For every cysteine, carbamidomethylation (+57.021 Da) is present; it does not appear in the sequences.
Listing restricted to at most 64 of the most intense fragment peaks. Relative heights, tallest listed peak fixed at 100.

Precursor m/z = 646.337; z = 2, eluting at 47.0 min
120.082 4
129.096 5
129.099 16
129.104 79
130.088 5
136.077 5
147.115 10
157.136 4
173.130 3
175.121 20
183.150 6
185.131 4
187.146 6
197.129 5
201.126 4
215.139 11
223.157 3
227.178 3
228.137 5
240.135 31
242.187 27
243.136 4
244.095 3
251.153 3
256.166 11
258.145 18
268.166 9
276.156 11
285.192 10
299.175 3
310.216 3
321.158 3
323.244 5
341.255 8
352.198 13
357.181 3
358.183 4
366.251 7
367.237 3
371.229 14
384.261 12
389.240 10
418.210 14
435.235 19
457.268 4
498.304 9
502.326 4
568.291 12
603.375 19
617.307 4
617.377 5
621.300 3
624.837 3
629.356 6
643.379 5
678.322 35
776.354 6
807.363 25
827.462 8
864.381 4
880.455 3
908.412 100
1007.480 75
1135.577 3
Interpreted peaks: y1+ +R 175.12 | y3+ +PY 435.24 | y5+ +GE 621.30 | y6+ +G 678.32 | y7+ +E 807.36 | y8+ +T 908.41 | y9+ +V 1007.48 | y10+ +K 1135.58 | y10++ 568.29 | b2+ +(+43.01)-LK 285.19 | b3+ +V 384.26 | y2-NH3+ 321.16 | y3-NH3+ 418.21 | b2-NH3+ 268.17 | b3-H2O+ 366.25 | b3-NH3+ 367.24 | a1+ 129.10 | int. VT-CO 173.13 | int. VT 201.13 | int. EGG 244.10 | immonium Y 136.08
Top candidate: (+43.01)-LKVTEGGEPYR (almost certain)
Mods: carbamylation on the N-terminus; Elemental formula: C56H90N16O19; Neutral mass: 1290.659 Da; Residues the ladder does not order: G7-E8, P9-Y10

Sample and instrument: The sample was prepared from Homo sapiens. Sample details: clinical group: histologically normal; time: fetal; material: heart; extract: basic reversed-phase peptide fractionation; method: basic reversed-phase fractionation, LTQ Orbitrap Elite; fraction: 09. Proteolytic enzyme: trypsin. Dissociation method: HCD.